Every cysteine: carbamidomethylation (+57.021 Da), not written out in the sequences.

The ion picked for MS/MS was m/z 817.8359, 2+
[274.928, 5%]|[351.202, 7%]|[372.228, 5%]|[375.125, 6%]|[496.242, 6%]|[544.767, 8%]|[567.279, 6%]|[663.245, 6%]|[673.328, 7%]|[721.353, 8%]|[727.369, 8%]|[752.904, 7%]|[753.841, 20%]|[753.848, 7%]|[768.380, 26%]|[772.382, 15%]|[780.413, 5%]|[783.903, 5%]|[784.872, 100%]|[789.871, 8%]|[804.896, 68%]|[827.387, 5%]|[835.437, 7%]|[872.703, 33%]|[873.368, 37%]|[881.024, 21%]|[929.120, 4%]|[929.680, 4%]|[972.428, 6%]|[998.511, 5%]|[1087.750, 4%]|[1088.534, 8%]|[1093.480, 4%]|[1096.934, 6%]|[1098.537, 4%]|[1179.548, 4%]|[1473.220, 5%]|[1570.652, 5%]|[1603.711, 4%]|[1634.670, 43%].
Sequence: GWEHFSVEPDSSEE [about even, 60%] / another sequence or form [about even, 40%]
Measured neutral mass: 1633.657 Da
Matched peaks: 663.25 -> y_6; 972.43 -> b_8; 1634.67 -> p

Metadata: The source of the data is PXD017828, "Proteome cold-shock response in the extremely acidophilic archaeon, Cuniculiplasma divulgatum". Sampled organism(s): Cuniculiplasma divulgatum. Sample details: strain: S5 (JCM 30642T); material: cells; medium: modified DSMZ medium 88. Digestion: trypsin.